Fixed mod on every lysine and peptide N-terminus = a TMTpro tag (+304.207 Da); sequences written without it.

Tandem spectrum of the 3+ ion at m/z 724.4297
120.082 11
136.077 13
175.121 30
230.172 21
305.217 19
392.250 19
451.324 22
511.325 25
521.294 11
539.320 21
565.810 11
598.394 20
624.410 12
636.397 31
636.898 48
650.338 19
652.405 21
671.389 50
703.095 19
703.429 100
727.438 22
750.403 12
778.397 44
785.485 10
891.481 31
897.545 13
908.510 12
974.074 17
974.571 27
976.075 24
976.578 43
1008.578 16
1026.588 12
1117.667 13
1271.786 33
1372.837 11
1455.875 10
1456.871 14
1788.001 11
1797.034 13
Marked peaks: y1 (175.121), y6 (671.389), y9 (1271.786), y9^2 (636.397), y10 (1372.837), b1 (392.250), b2 (539.320), b3 (652.405), y11-CH4SO (1455.875), a2 (511.325), a3 (624.410), parent-CH4SO^3 (703.095), Imm-F (120.082), cleaved tag (305.217), y9^2+i (636.898), y11-CH4SO+i (1456.871)
Sequences that fit: {"SFLM(+15.99)TPAKPAVTQR": 0.99}
PTMs: oxidation on M4
Formula: C85[13C]14H165N21[15N]4O26S
Share of listed intensity explained: 41%
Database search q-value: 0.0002
Species: Mus musculus

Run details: The sample under study is from Mus musculus. Experimental condition: run type: fraction series; material: neocortex; fraction: basic pH fraction 42. Peptides were produced with trypsin as the protease. Instrument: Orbitrap Exploris 480 (fragmentation by HCD).